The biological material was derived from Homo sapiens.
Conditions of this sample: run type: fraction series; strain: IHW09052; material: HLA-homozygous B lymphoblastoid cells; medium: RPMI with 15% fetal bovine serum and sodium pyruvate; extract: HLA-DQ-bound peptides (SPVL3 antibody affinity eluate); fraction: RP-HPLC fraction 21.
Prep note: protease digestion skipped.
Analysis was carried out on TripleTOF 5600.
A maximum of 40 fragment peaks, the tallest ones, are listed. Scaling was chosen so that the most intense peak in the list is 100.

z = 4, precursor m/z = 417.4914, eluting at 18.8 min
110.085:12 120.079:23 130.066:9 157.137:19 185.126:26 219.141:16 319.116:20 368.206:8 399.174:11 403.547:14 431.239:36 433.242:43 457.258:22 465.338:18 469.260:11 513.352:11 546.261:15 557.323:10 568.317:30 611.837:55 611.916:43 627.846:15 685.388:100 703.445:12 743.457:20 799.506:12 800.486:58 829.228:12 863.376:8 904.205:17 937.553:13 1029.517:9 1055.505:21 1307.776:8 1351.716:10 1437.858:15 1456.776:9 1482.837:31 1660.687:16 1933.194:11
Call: IAIFSPTHGMVIRKP, very high
PTMs: none
Elemental formula: C77H127N21O18S
Mass error: -1.4 ppm
Bond coverage: 8 of 14
Identified fragments: 120.079 is immonium F, 185.126 is b2, 457.258 is y12 3+, 513.352 is y4, 568.317 is y10 2+, 611.837 is y11 2+, 743.457 is y6, 800.486 is y7, 937.553 is y8, 1351.716 is y12-H2O, 1482.837 is y13